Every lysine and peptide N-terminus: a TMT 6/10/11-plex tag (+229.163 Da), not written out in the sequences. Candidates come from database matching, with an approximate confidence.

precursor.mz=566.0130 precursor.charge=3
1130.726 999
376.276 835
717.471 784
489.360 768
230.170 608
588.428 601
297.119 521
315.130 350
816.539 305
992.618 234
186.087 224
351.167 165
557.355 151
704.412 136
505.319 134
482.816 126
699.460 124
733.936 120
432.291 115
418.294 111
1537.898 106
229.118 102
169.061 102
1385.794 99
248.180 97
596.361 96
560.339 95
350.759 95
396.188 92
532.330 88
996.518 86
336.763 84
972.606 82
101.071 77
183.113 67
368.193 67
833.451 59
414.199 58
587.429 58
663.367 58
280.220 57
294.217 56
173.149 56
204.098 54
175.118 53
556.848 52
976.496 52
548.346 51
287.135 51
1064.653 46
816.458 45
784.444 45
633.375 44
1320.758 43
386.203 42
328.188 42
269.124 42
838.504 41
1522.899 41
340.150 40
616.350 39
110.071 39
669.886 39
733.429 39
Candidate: KLYEAQEK (confident)
Calculated monoisotopic mass: 1695.0176 Da; Precursor mass error: -0.2 ppm; Share of listed intensity explained: 28%; Bond coverage: 7 of 7; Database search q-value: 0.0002; Organism: Canis lupus; Neutral mass: 1695.017 Da
Fragment matches: 376.276 [y1]; 230.170 [cleaved tag]; 992.618 [b4]; 704.412 [y4]; 505.319 [y2]; 432.291 [b3 2+]; 596.361 [b6 2+]; 560.339 [parent-NH3 3+]; 350.759 [b2 2+]; 532.330 [b5 2+]; 996.518 [y6]; 101.071 [imm Q]; 833.451 [y5]; 587.429 [b1]; 294.217 [b1 2+]; 633.375 [y3]; 1320.758 [b7]; 616.350 [y3-NH3]

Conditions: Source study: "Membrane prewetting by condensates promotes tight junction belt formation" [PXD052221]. The sample comes from Canis lupus familiaris. APEX2 biotin-phenol labelling, SP3 digestion with trypsin, TMT10plex labelling, high-pH fractionation into 6 fractions, nanoLC on Orbitrap Fusion Lumos, data-dependent acquisition. Sample details: strain: MDCK-II. Digestion enzyme: trypsin. Instrument = Orbitrap Fusion Lumos.